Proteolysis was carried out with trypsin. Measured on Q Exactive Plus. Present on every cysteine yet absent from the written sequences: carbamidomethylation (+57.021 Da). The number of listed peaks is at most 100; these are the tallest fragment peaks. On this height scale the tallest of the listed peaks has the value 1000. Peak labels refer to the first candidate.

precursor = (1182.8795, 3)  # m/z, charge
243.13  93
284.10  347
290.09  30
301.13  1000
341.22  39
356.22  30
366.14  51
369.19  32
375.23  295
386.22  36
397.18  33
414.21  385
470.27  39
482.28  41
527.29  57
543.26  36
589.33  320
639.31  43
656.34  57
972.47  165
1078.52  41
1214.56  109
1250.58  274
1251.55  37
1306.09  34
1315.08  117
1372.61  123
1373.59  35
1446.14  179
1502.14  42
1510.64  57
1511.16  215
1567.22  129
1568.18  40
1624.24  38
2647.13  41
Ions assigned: y3 +VTR = 375.23; y5 +VD = 589.33; y10 = 1214.56; y16 2+ = 972.47; y21 2+ = 1250.58; y22 2+ +E = 1315.08; y23 2+ +D = 1372.61; y24 2+ +F = 1446.14; y25 2+ +E = 1510.64; y26 2+ +L = 1567.22; b2 +WN = 301.13; b3 +I = 414.21; b4 +L = 527.29; b5 +E = 656.34; y22-H2O 2+ = 1306.09; y25-NH3 2+ = 1502.14; b2-NH3 = 284.10; b3-NH3 = 397.18; b5-NH3 = 639.31; a3 = 386.22; internal LE = 243.13; internal NIL = 341.22; internal ILE = 356.22
Proposed peptide: WNILEFDEPTENDAQCLTRPYYSDVDVTR
Confidence in the match: probable, 90%
Formula: C155H228N40O54S | Theoretical neutral mass: 3545.6045 Da | Backbone bonds with an ion: 11 of 28 | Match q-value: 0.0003 | Precursor neutral mass: 3545.617 Da